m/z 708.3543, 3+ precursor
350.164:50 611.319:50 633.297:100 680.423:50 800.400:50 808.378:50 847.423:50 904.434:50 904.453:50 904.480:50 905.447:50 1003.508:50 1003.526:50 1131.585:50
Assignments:
633.297 → y6
847.423 → y8
904.453 → y9
1003.508 → y10
1131.585 → y11
Best hit: M[Oxidation]ISTTEEIAQVGTISANGER
How sure: 90%
Modified residues: oxidation on M1
Chemical formula: C86H147N25O35S
Theoretical neutral mass: 2122.0212 Da
Cleavages seen: 5 of 19
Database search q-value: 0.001
Protein: Mitochondrial chaperonin 60 (cpn60C, I2FKQ9)
Residues: 164-183
Neutral mass: 2122.041 Da
Stretches of unproven order: M1-A9, T13-I14, S15-R20

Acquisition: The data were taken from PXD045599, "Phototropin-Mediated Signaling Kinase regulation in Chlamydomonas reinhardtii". The sample analysed here came from Chlamydomonas reinhardtii. Protease used: trypsin. Instrument | TripleTOF 5600.